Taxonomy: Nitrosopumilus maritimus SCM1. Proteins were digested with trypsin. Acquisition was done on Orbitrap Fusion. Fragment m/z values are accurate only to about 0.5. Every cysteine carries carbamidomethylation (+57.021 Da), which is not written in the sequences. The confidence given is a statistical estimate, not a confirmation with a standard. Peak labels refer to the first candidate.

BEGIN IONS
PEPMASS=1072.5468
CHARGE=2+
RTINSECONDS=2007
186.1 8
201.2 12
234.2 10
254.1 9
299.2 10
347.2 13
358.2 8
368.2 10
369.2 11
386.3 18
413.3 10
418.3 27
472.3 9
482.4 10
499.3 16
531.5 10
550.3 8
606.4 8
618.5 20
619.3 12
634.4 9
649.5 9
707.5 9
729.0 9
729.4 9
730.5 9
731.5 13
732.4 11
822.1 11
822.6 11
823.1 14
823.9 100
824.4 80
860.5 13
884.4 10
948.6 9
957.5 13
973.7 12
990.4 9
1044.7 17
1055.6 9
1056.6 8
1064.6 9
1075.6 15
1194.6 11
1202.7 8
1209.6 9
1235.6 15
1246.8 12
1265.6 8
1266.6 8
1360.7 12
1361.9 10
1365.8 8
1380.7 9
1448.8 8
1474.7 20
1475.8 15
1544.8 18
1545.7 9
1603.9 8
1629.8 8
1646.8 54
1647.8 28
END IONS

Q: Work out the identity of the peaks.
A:
234.2,y2
299.2,b3
347.2,y3
413.3,b4
418.3,y4
531.5,y5
618.5,y6
731.5,y7
860.5,y8
957.5,a9
973.7,y9
1044.7,y10
1246.8,y12
1266.6,b12-H2O
1360.7,y13
1361.9,y13 iso1
1474.7,y14
1475.8,y14 iso1
1603.9,y15

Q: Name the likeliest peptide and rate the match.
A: {"VAQNQENNSDALELSIALSK": 0.99}

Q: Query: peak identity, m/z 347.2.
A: The signal at m/z 347.2 is annotated y3: the last 3 residues (LSK), charge 1+.

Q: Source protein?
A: Thrombospondin (Nmar_1325, A9A2I2), residues 150 to 169.